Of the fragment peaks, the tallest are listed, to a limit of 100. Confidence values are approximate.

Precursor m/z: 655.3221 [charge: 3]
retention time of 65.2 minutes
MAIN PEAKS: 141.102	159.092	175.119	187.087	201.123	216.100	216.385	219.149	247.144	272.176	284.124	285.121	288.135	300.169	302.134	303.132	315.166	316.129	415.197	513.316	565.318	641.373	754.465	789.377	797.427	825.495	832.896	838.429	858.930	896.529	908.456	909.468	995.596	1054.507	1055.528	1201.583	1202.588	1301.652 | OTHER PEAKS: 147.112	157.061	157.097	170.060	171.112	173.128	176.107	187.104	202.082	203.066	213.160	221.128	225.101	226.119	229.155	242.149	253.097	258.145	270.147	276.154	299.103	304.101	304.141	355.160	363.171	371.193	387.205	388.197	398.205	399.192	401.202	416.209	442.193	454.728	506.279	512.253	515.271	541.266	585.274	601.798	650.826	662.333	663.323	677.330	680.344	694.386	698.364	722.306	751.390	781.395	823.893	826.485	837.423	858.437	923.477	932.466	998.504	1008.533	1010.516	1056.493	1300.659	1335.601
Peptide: LWSPQEVTDLDDAYRR
Match confidence: very likely, 90%
Modified residues: none
Elemental formula: C86H130N24O29
Monoisotopic mass: 1962.9436 Da
Share of listed intensity explained: 18%
Protein: Beta-hexosaminidase (HEXB, H7BWW2)
Protein positions: 493-508
Protein's organism: Bos taurus
Annotation:
ion	m/z
immonium W	159.09
y14++	832.90
a2	272.18
b2	300.17
y13++	789.38
y1	175.12
y7	908.46
y4	565.32
y5	680.34
b9	1056.49
b3	387.21
y5-H2O	662.33
y7++	454.73
y14-H2O++	823.89
y11-NH3	1335.60
y5-NH3	663.32
Another precursor seems to contribute: WEVAALQPQLR [z=2] - b2 316.13, b3 415.20, y5 641.37, y7 825.50, y8 896.53, y9 995.60

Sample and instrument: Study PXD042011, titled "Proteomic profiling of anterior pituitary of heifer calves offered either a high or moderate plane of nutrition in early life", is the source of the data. Source species: Bos taurus. The enzyme used for digestion was trypsin. MS2 spectra: HCD, acquired on Q Exactive HF.